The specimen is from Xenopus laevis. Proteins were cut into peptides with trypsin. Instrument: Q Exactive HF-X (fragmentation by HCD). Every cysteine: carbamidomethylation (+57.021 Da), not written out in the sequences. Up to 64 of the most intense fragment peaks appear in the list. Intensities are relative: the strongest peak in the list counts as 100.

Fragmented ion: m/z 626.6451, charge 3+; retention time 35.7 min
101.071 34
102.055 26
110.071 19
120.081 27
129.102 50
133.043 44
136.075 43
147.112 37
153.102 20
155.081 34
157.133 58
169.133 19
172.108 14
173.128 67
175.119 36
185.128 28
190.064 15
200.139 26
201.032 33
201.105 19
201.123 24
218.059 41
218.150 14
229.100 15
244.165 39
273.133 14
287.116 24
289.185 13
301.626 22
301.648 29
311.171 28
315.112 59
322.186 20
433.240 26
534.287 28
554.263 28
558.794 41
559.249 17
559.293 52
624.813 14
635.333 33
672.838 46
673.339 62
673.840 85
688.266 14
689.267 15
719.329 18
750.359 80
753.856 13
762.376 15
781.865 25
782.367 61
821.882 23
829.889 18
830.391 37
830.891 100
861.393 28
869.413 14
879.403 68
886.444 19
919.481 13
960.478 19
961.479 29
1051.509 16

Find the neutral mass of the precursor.
Taking the proton mass 1.00728 off the m/z and then multiplying by 3 gives 1876.913 Da.

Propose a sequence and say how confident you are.
ALGNYGPVNIEDTTGSAAK
How sure: 99%
Lower-ranked matches: nothing close

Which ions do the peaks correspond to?
750.36 (y8), 879.40 (y9), 157.13 (a2), 129.10 (y1-H2O), 136.08 (Imm-Y), 147.11 (y1), 635.33 (y7), 185.13 (b2), 861.39 (y9-H2O), 534.29 (y6), 311.17 (int PVN), 433.24 (y5), 200.14 (y2-H2O), 102.06 (Imm-E), 201.12 (y2-NH3), 886.44 (b9), 559.25 (b6-NH3), 218.15 (y2), 869.41 (b9-NH3), 289.19 (y3)